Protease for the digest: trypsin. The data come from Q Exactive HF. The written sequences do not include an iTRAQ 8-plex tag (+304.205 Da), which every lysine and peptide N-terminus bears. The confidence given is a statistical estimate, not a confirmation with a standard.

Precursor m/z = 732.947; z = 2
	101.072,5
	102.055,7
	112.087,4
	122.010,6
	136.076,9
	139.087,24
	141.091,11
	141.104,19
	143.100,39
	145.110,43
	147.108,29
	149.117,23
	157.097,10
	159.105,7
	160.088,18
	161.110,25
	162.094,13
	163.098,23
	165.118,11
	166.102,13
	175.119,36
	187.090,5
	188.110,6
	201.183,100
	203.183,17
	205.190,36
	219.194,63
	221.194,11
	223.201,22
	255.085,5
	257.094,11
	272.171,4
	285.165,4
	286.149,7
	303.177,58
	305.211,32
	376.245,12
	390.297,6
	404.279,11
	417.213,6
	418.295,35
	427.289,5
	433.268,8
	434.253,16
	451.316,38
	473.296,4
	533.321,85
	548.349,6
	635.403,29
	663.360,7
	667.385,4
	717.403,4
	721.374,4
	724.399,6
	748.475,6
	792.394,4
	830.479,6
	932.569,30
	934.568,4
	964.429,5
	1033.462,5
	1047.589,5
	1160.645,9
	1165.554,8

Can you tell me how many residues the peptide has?
Residues: 8.

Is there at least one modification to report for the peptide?
Nope.

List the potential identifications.
1. LDPSLPSK - high, 95%

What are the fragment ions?
305.211 [cleaved tag]; 390.297 [a1]; 418.295 [b1]; 451.316 [y1]; 533.321 [b2]; 635.403 [y3]; 717.403 [b4]; 748.475 [y4]; 830.479 [b5]; 932.569 [y6]; 1047.589 [y7]

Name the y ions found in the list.
y1, y3, y4, y6 and y7.